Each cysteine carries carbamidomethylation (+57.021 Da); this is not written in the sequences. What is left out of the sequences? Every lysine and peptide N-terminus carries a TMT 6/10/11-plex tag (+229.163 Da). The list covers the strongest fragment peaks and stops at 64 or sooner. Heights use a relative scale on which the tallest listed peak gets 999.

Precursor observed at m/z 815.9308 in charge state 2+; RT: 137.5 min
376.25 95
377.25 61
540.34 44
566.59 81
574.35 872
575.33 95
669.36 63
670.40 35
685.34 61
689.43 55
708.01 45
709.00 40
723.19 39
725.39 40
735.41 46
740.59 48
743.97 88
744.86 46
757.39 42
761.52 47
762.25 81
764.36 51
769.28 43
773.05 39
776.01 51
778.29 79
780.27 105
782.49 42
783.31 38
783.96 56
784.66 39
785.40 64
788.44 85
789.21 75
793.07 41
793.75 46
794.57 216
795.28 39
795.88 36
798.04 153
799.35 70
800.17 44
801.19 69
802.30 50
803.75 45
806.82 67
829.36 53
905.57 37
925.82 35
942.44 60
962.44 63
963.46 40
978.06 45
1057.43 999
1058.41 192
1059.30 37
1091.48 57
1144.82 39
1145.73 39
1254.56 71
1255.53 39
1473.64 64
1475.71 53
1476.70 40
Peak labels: y1 +K 376.25, y3 +PT 574.35, y4 +D 689.43, y6 +CI 962.44, y7 +E 1091.48, y8 +Y 1254.56, b1 +F 377.25, b2 +Y 540.34, b3 +E 669.36, b4 +C 829.36, b5 +I 942.44, b6 +D 1057.43, b8 +PT 1255.53, y5-NH3 785.40, y3 isotope 575.33, b3 isotope 670.40, y6 isotope 963.46, b6 isotope 1058.41
Top candidate: FYECIDPTK 0.99
Modified residues: only the fixed ones; Chemical formula: C69[13C]8H117N13[15N]2O21S; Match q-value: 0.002; Protein: Sodium channel protein type 7 subunit alpha (Scn7a, B1AYL1); Location: 1084-1092; Neutral mass: 1629.847 Da

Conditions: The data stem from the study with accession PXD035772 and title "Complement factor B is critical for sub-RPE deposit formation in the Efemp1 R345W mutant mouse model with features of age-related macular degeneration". Sample source (organism): Mus musculus. Proteolysis: trypsin. Mass spectrometer Orbitrap Fusion Lumos, fragmentation CID. Fragment tolerance: 0.5 m/z.